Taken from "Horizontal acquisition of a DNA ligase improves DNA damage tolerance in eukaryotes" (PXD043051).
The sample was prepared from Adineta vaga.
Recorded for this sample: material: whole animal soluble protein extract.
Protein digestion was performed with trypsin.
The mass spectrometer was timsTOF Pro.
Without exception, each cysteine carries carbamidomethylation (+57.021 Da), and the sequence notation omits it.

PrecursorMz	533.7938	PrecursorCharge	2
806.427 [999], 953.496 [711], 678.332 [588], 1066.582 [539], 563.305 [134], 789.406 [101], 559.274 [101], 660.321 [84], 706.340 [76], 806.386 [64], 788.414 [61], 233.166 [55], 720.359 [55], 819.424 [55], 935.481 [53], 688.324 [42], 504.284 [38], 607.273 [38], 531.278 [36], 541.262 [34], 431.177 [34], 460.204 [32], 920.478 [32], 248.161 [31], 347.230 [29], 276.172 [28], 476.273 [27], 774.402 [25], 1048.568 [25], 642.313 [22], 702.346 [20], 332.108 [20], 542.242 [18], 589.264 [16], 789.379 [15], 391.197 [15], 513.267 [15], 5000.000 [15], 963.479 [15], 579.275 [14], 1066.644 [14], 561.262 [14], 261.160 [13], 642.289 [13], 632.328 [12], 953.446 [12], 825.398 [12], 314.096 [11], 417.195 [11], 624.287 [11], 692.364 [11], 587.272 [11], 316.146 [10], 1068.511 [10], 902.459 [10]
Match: IFKDSEVTK
P(correct): 99%
Alternative assignments: none close
Elemental formula: C48H79N11O16
Theoretical neutral mass: 1065.5706 Da
Mass error: +2.3 ppm
Share of listed intensity explained: 84%
Bond coverage: 8 of 8
Matched peaks: y2 = 248.161, y3 = 347.230, y4 = 476.273, y5 = 563.305, y6 = 678.332, y7 = 806.427, y8 = 953.496, b2 = 261.160, b4 = 504.284, b6 = 720.359, b7 = 819.424, b8 = 920.478, y6-H2O = 660.321, y7-H2O = 788.414, y7-NH3 = 789.406, y8-H2O = 935.481, b6-H2O = 702.346, b8-H2O = 902.459, a2 = 233.166, a6 = 692.364, precursor = 1066.582, int. FK = 276.172, int. DSE = 332.108, int. FKD = 391.197, int. DSEV = 431.177, int. KDSE = 460.204